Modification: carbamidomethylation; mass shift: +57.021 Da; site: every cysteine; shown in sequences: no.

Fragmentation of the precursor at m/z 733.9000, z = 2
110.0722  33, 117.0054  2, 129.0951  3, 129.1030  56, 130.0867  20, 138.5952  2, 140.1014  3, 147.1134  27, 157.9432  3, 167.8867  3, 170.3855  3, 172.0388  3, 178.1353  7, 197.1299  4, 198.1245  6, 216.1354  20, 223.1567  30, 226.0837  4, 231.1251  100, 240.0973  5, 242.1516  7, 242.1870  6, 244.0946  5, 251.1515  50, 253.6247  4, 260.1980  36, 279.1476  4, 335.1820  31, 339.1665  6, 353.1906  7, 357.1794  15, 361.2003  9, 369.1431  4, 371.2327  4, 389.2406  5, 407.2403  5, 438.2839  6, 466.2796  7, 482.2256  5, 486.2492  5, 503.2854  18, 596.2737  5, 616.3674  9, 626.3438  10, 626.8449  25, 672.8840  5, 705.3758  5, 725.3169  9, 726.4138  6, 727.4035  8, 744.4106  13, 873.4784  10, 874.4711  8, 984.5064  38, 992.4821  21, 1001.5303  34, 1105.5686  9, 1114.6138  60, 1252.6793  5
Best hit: SKHLQEQLNELK
Assignment confidence: 0.90
Modifications: none; Elemental formula: C63H107N19O21; Monoisotopic mass: 1465.7889 Da; Precursor mass error: -2.3 ppm; Bonds covered: 9 of 11; Protein match: Merlin (NF2, P35240); Precursor neutral mass: 1465.785 Da; Order taken from the database: S1-K2, E6-Q7
Peak labels:
  1114.6138 y9
  129.1030 y1-H2O
  251.1515 internal HL
  984.5064 y8-NH3
  260.1980 y2
  1001.5303 y8
  110.0722 imm H
  335.1820 b3-H2O
  223.1567 internal HL-CO
  147.1134 y1
  216.1354 b2
  130.0867 y1-NH3
  503.2854 y4
  357.1794 internal LNE
  626.3438 y10++
  873.4784 y7
  616.3674 y5
  727.4035 y6-NH3
  353.1906 b3
  466.2796 b4
  242.1516 internal LQ
  242.1870 y2-H2O
  726.4138 y6-H2O
  438.2839 a4
  339.1665 internal LNE-H2O
  198.1245 b2-H2O
  244.0946 internal NE
  705.3758 b6-H2O
  389.2406 y3
  371.2327 y3-H2O
  226.0837 internal NE-H2O

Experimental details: Sampled organism(s): Homo sapiens. Protease used: trypsin. The data were collected using HCD fragmentation.